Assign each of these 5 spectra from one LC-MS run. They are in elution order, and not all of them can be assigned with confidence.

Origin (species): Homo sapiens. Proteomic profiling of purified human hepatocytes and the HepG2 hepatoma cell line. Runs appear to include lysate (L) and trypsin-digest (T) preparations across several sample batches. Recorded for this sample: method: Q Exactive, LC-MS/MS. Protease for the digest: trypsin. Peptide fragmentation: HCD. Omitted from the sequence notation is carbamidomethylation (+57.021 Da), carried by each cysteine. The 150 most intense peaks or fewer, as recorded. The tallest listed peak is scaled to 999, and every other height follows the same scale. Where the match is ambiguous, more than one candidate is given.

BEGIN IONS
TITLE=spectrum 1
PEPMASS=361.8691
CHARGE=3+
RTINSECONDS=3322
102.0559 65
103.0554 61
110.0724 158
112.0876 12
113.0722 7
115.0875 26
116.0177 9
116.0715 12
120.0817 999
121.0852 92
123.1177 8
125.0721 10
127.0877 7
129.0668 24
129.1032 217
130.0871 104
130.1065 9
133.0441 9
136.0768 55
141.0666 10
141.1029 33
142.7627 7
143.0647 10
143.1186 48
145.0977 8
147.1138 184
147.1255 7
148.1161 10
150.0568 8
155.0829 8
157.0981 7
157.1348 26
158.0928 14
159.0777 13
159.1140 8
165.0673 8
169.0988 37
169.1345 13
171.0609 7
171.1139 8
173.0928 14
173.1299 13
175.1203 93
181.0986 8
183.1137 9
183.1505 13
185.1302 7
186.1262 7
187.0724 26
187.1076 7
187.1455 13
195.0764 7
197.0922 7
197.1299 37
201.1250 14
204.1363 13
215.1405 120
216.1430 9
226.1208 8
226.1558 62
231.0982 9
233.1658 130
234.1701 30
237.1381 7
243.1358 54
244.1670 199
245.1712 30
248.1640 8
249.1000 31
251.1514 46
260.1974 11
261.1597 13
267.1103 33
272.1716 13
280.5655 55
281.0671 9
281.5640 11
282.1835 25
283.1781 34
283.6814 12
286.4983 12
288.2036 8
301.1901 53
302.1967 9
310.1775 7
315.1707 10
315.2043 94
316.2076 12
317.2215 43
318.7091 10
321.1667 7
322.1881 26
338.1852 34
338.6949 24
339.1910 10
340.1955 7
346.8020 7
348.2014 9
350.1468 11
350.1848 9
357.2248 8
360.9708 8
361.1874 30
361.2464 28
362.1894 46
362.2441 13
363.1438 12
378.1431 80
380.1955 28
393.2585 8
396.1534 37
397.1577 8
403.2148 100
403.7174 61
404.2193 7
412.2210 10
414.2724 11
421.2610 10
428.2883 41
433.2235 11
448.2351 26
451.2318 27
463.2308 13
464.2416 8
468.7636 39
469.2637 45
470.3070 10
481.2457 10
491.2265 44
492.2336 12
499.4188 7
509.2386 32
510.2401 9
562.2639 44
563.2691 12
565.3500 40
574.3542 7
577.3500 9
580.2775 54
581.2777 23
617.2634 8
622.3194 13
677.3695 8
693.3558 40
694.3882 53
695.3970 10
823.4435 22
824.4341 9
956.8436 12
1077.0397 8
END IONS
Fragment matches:
| m/z | ion |
|---|---|
| 147.1138 | y1 |
| 244.1670 | y2 |
| 315.2043 | y3 |
| 428.2883 | y4 |
| 565.3500 | y5 |
| 283.1781 | y5++ |
| 694.3882 | y6 |
| 823.4435 | y7 |
| 412.2210 | y7++ |
| 468.7636 | y8++ |
| 261.1597 | b2 |
| 129.1032 | y1-H2O |
| 130.0871 | y1-NH3 |
| 226.1558 | y2-H2O |
| 677.3695 | y6-NH3 |
| 338.6949 | y6-H2O++ |
| 403.2148 | y7-H2O++ |
| 233.1658 | a2 |
| 141.1029 | internal-AP-CO |
| 157.1348 | internal-LA-CO |
| 169.0988 | internal-AP |
| 185.1302 | internal-LA |
| 215.1405 | internal-LQ[Deamidated]-CO |
| 243.1358 | internal-LQ[Deamidated] |
| 249.1000 | internal-EH-H2O |
| 251.1514 | internal-HL |
| 267.1103 | internal-EH |
| 282.1835 | internal-LAP |
| 322.1881 | internal-HLA |
| 378.1431 | internal-Q[Deamidated]EH-H2O |
| 380.1955 | internal-EHL |
| 396.1534 | internal-Q[Deamidated]EH |
| 451.2318 | internal-EHLA |
| 509.2386 | internal-LQ[Deamidated]EH |
| 102.0559 | imm. E |
| 110.0724 | imm. H |
| 120.0817 | imm. F |
| 121.0852 | imm. F iso1 |
| 130.1065 | y1-H2O iso1 |
| 148.1161 | y1 iso1 |
| 216.1430 | internal-LQ[Deamidated]-CO iso1 |
| 234.1701 | a2 iso1 |
| 245.1712 | y2 iso1 |
| 283.6814 | y5++ iso1 |
| 316.2076 | y3 iso1 |
| 397.1577 | internal-Q[Deamidated]EH iso1 |
| 403.7174 | y7-H2O++ iso1 |
| 404.2193 | y7-H2O++ iso2 |
| 469.2637 | y8++ iso1 |
| 510.2401 | internal-LQ[Deamidated]EH iso1 |
| 695.3970 | y6 iso1 |
Candidate: FLQ[Deamidated]EHLAPK
Confidence: confident
Intensity explained: 69%
Source protein: Isovaleryl-CoA dehydrogenase, mitochondrial (IVD, P26440)
Residues: 59-67

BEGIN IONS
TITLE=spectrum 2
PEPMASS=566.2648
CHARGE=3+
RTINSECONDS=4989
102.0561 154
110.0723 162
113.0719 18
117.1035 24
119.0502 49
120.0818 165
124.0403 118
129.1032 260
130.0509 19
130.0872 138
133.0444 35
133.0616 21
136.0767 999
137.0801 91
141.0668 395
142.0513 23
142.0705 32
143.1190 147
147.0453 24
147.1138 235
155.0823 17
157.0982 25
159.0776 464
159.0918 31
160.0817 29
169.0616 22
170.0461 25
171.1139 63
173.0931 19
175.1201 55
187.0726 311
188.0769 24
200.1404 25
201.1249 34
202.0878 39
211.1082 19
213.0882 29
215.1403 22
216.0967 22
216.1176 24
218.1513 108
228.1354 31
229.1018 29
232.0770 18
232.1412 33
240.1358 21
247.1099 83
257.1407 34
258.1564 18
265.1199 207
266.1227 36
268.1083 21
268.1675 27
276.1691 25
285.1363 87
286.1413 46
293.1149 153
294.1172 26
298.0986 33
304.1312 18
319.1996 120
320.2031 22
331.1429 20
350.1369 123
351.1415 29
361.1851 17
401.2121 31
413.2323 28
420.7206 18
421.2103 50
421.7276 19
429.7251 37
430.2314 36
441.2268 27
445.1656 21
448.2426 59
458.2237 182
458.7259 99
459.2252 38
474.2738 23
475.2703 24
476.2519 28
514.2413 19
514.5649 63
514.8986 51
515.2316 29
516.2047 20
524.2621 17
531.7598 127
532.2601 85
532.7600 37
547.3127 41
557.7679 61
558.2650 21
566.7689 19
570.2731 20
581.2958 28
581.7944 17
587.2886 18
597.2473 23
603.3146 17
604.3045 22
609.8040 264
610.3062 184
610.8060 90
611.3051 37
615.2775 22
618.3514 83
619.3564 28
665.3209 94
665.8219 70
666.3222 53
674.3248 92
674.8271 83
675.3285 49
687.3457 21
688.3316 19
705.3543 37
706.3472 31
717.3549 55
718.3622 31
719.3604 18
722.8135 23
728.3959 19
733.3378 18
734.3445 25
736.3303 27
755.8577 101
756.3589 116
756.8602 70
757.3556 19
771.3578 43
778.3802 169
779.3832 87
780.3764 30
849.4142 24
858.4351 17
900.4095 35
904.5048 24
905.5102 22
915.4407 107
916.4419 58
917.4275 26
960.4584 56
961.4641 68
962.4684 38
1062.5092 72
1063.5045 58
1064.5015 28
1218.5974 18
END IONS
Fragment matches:
| m/z | ion |
|---|---|
| 147.1138 | y1 |
| 218.1513 | y2 |
| 319.1996 | y3 |
| 448.2426 | y4 |
| 547.3127 | y5 |
| 618.3514 | y6 |
| 778.3802 | y7 |
| 915.4407 | y8 |
| 458.2237 | y8++ |
| 1062.5092 | y9 |
| 531.7598 | y9++ |
| 581.2958 | y10++ |
| 1218.5974 | y11 |
| 609.8040 | y11++ |
| 674.3248 | y12++ |
| 755.8577 | y13++ |
| 187.0726 | b2 |
| 350.1369 | b3 |
| 129.1032 | y1-H2O |
| 130.0872 | y1-NH3 |
| 200.1404 | y2-H2O |
| 201.1249 | y2-NH3 |
| 430.2314 | y4-H2O |
| 665.3209 | y12-H2O++ |
| 169.0616 | b2-H2O |
| 159.0776 | a2 |
| 143.1190 | internal-AV-CO |
| 155.0823 | internal-TA-H2O |
| 157.0982 | internal-GV |
| 171.1139 | internal-AV |
| 173.0931 | internal-TA |
| 232.0770 | internal-CA |
| 257.1407 | internal-FH-CO |
| 265.1199 | internal-EY-CO |
| 285.1363 | internal-FH |
| 286.1413 | internal-Q[Deamidated]GV |
| 293.1149 | internal-EY |
| 298.0986 | internal-HC |
| 331.1429 | internal-CAV |
| 441.2268 | internal-GVFH |
| 445.1656 | internal-FHC |
| 516.2047 | internal-FHCA |
| 102.0561 | imm. E |
| 110.0723 | imm. H |
| 120.0818 | imm. F |
| 133.0444 | imm. C(cam) |
| 136.0767 | imm. Y |
| 137.0801 | imm. Y iso1 |
| 160.0817 | a2 iso1 |
| 188.0769 | b2 iso1 |
| 266.1227 | internal-EY-CO iso1 |
| 294.1172 | internal-EY iso1 |
| 320.2031 | y3 iso1 |
| 351.1415 | b3 iso1 |
| 458.7259 | y8++ iso1 |
| 459.2252 | y8++ iso2 |
| 532.2601 | y9++ iso1 |
| 532.7600 | y9++ iso2 |
| 581.7944 | y10++ iso1 |
| 610.3062 | y11++ iso1 |
| 610.8060 | y11++ iso2 |
| 611.3051 | y11++ iso3 |
| 619.3564 | y6 iso1 |
| 665.8219 | y12-H2O++ iso1 |
| 666.3222 | y12-H2O++ iso2 |
| 674.8271 | y12++ iso1 |
| 675.3285 | y12++ iso2 |
| 756.3589 | y13++ iso1 |
| 756.8602 | y13++ iso2 |
| 757.3556 | y13++ iso3 |
| 779.3832 | y7 iso1 |
| 916.4419 | y8 iso1 |
| 1063.5045 | y9 iso1 |
| 1064.5015 | y9 iso2 |
Candidate: GEYQ[Deamidated]GVFHCAVETAK
Confidence: confident
Intensity explained: 73%
Source protein: Mitochondrial dicarboxylate carrier (SLC25A10, Q9UBX3)
Residues: 232-246

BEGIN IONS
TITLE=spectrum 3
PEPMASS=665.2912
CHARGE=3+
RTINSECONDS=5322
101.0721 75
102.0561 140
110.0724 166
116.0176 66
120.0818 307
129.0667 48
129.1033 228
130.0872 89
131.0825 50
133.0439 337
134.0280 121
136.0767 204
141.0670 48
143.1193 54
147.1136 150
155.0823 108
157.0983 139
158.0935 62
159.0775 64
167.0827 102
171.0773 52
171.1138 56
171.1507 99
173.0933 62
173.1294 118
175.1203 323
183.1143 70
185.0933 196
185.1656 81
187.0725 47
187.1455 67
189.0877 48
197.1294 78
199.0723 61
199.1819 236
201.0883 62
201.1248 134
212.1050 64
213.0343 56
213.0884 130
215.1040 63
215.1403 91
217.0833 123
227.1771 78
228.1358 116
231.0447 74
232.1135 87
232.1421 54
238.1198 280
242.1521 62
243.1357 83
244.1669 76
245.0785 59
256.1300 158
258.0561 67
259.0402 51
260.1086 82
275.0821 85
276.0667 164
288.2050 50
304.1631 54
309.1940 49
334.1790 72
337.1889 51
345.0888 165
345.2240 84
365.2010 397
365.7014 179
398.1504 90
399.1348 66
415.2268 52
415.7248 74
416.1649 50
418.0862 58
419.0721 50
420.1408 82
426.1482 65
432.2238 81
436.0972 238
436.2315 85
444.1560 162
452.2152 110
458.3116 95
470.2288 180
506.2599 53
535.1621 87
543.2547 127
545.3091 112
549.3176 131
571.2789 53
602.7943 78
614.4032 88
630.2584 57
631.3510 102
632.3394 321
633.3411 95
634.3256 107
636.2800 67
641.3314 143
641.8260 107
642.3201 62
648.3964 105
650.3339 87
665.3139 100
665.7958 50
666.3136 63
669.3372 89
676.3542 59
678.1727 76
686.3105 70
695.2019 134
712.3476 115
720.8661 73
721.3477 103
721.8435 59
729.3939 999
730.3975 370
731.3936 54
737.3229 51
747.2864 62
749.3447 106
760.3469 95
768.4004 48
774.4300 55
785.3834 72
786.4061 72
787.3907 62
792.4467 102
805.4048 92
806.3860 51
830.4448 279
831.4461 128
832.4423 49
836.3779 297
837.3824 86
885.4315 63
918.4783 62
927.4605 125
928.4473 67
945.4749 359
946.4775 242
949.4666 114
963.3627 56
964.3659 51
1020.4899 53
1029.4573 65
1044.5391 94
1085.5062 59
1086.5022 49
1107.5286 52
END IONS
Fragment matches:
| m/z | ion |
|---|---|
| 175.1203 | y1 |
| 304.1631 | y2 |
| 432.2238 | y3 |
| 545.3091 | y4 |
| 632.3394 | y5 |
| 729.3939 | y6 |
| 365.2010 | y6++ |
| 830.4448 | y7 |
| 415.7248 | y7++ |
| 945.4749 | y8 |
| 1044.5391 | y9 |
| 650.3339 | y12++ |
| 276.0667 | b2 |
| 436.0972 | b3 |
| 535.1621 | b4 |
| 695.2019 | b5 |
| 158.0935 | y1-NH3 |
| 927.4605 | y8-H2O |
| 928.4473 | y8-NH3 |
| 641.3314 | y12-H2O++ |
| 721.3477 | y13-H2O++ |
| 258.0561 | b2-H2O |
| 259.0402 | b2-NH3 |
| 418.0862 | b3-H2O |
| 419.0721 | b3-NH3 |
| 678.1727 | b5-NH3 |
| 133.0439 | a1 |
| 238.1198 | internal-PGT-H2O |
| 256.1300 | internal-PGT |
| 416.1649 | internal-CPGT |
| 420.1408 | internal-CVC |
| 470.2288 | internal-PGTVD |
| 571.2789 | internal-PGTVDT |
| 101.0721 | imm. Q |
| 102.0561 | imm. E |
| 365.7014 | y6++ iso1 |
| 633.3411 | y5 iso1 |
| 721.8435 | y13-H2O++ iso1 |
| 730.3975 | y6 iso1 |
| 831.4461 | y7 iso1 |
| 832.4423 | y7 iso2 |
| 946.4775 | y8 iso1 |
Candidate: CN[Deamidated]CVCPGTVDTPSLQER
Confidence: confident
Intensity explained: 42%
Source protein: Dehydrogenase/reductase SDR family member 6 (BDH2, Q9BUT1)
Residues: 172-188

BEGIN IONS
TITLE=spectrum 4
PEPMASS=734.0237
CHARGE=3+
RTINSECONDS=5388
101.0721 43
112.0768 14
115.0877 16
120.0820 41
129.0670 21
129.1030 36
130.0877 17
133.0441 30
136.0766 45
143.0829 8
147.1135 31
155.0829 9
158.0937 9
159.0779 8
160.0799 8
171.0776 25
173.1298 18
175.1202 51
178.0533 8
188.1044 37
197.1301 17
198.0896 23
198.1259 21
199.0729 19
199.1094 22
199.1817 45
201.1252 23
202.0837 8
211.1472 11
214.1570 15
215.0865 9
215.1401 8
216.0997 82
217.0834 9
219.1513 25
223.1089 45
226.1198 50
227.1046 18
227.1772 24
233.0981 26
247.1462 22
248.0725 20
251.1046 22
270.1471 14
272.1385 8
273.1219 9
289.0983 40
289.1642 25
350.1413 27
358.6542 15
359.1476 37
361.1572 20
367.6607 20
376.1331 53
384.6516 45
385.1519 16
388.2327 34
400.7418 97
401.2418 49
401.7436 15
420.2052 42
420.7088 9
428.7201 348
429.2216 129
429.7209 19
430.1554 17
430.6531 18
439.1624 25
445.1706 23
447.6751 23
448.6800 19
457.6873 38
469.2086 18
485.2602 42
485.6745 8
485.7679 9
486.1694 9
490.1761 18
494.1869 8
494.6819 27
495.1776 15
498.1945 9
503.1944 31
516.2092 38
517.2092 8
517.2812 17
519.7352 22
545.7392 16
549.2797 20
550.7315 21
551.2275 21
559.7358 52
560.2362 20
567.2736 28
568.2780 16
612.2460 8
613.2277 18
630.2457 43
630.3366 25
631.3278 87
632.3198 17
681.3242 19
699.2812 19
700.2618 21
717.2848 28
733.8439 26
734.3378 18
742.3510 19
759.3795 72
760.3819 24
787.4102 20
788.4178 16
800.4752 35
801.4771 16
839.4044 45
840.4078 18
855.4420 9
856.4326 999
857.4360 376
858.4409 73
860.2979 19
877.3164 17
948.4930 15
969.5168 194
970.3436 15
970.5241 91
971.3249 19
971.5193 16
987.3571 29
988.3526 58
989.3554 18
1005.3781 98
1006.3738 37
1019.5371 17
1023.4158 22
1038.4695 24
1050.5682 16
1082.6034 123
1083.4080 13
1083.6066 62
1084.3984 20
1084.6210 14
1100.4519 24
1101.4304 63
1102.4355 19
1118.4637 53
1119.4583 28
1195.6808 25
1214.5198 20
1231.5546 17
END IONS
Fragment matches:
| m/z | ion |
|---|---|
| 175.1202 | y1 |
| 289.1642 | y2 |
| 388.2327 | y3 |
| 517.2812 | y4 |
| 759.3795 | y6 |
| 856.4326 | y7 |
| 428.7201 | y7++ |
| 969.5168 | y8 |
| 485.2602 | y8++ |
| 1082.6034 | y9 |
| 1195.6808 | y10 |
| 216.0997 | b2 |
| 445.1706 | b4 |
| 516.2092 | b5 |
| 630.2457 | b6 |
| 717.2848 | b7 |
| 877.3164 | b8 |
| 1005.3781 | b9 |
| 1118.4637 | b10 |
| 1231.5546 | b11 |
| 158.0937 | y1-NH3 |
| 272.1385 | y2-NH3 |
| 742.3510 | y6-NH3 |
| 839.4044 | y7-NH3 |
| 420.2052 | y7-NH3++ |
| 198.0896 | b2-H2O |
| 199.0729 | b2-NH3 |
| 498.1945 | b5-H2O |
| 612.2460 | b6-H2O |
| 613.2277 | b6-NH3 |
| 699.2812 | b7-H2O |
| 700.2618 | b7-NH3 |
| 860.2979 | b8-NH3 |
| 987.3571 | b9-H2O |
| 988.3526 | b9-NH3 |
| 1100.4519 | b10-H2O |
| 1101.4304 | b10-NH3 |
| 1214.5198 | b11-NH3 |
| 188.1044 | a2 |
| 198.1259 | internal-PQ-CO |
| 199.1817 | internal-II-CO |
| 202.0837 | internal-NS |
| 211.1472 | internal-IP |
| 226.1198 | internal-PQ |
| 227.1772 | internal-II |
| 248.0725 | internal-SC |
| 273.1219 | internal-ANS |
| 289.0983 | internal-CQ |
| 376.1331 | internal-SCQ |
| 469.2086 | internal-PQNQ[Deamidated] |
| 490.1761 | internal-NSCQ |
| 568.2780 | internal-PQNQ[Deamidated]V |
| 101.0721 | imm. Q |
| 133.0441 | imm. C(cam) |
| 420.7088 | y7-NH3++ iso1 |
| 429.2216 | y7++ iso1 |
| 429.7209 | y7++ iso2 |
| 517.2092 | b5 iso1 |
| 760.3819 | y6 iso1 |
| 840.4078 | y7-NH3 iso1 |
| 857.4360 | y7 iso1 |
| 858.4409 | y7 iso2 |
| 970.5241 | y8 iso1 |
| 971.5193 | y8 iso2 |
| 989.3554 | b9-NH3 iso1 |
| 1006.3738 | b9 iso1 |
| 1083.6066 | y9 iso1 |
| 1102.4355 | b10-NH3 iso1 |
| 1119.4583 | b10 iso1 |
Candidate: NTNDANSCQIIIPQNQ[Deamidated]VNR
Confidence: likely
Could also be: NTNDANSCQIIIPQN[Deamidated]QVNR, unlikely; NTNDANSCQIIIPQ[Deamidated]NQVNR, unlikely
Positional isomers that this scan does not fully resolve.

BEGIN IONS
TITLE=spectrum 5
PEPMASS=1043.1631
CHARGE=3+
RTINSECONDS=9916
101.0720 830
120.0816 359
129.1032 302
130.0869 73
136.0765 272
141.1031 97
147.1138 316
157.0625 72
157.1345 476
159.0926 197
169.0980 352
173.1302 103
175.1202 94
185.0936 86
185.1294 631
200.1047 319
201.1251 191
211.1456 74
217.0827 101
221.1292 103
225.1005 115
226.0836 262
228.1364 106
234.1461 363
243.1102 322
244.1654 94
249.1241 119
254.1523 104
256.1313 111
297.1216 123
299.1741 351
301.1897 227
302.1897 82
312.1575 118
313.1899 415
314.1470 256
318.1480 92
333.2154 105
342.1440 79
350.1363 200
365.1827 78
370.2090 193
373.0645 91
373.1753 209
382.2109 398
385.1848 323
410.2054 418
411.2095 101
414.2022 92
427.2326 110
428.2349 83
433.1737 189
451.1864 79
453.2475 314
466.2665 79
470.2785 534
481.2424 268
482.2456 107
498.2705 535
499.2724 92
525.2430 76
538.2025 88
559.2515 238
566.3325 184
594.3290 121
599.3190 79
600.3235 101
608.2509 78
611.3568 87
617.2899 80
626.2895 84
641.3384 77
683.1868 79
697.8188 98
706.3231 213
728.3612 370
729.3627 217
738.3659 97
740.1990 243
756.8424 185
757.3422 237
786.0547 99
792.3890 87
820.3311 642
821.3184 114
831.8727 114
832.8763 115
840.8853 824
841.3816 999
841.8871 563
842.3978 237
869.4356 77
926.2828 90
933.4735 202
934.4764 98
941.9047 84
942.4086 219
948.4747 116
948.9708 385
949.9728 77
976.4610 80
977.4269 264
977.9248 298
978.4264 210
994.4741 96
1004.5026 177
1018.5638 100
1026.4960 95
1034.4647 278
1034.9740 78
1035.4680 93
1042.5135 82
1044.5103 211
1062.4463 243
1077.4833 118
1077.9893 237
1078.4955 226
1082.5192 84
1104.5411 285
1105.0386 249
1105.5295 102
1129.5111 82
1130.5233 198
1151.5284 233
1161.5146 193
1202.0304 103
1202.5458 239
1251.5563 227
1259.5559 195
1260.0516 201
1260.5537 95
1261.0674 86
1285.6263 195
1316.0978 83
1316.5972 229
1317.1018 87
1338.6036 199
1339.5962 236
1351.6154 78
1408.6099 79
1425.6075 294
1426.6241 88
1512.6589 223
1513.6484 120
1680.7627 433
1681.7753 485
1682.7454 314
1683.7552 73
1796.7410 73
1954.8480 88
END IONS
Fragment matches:
| m/z | ion |
|---|---|
| 147.1138 | y1 |
| 234.1461 | y2 |
| 333.2154 | y3 |
| 470.2785 | y4 |
| 599.3190 | y5 |
| 728.3612 | y6 |
| 1004.5026 | y8 |
| 1251.5563 | y10 |
| 626.2895 | y10++ |
| 1338.6036 | y11 |
| 1512.6589 | y13 |
| 756.8424 | y13++ |
| 1680.7627 | y15 |
| 840.8853 | y15++ |
| 941.9047 | y17++ |
| 977.4269 | y18++ |
| 1077.4833 | y20++ |
| 185.1294 | b2 |
| 313.1899 | b3 |
| 427.2326 | b4 |
| 498.2705 | b5 |
| 611.3568 | b6 |
| 129.1032 | y1-H2O |
| 130.0869 | y1-NH3 |
| 453.2475 | y4-NH3 |
| 617.2899 | y10-H2O++ |
| 1408.6099 | y12-NH3 |
| 831.8727 | y15-H2O++ |
| 410.2054 | b4-NH3 |
| 481.2424 | b5-NH3 |
| 594.3290 | b6-NH3 |
| 157.1345 | a2 |
| 256.1313 | internal-PAS |
| 299.1741 | internal-NAL |
| 314.1470 | internal-AQN |
| 385.1848 | internal-AQNA |
| 414.2022 | internal-NALN[Deamidated] |
| 451.1864 | internal-N[Deamidated]TFS |
| 101.0720 | imm. Q |
| 120.0816 | imm. F |
| 136.0765 | imm. Y |
| 411.2095 | b4-NH3 iso1 |
| 482.2456 | b5-NH3 iso1 |
| 499.2724 | b5 iso1 |
| 729.3627 | y6 iso1 |
| 757.3422 | y13++ iso1 |
| 841.3816 | y15++ iso1 |
| 841.8871 | y15++ iso2 |
| 977.9248 | y18++ iso1 |
| 978.4264 | y18++ iso2 |
| 1077.9893 | y20++ iso1 |
| 1078.4955 | y20++ iso2 |
| 1339.5962 | y11 iso1 |
| 1681.7753 | y15 iso1 |
Candidate: LAQNALN[Deamidated]TFSIASDPASSSSCYLEEHVSK
Confidence: probable
Intensity explained: 51%
Source protein: Cytochrome P450 1A2 (CYP1A2, P05177)
Residues: 139-167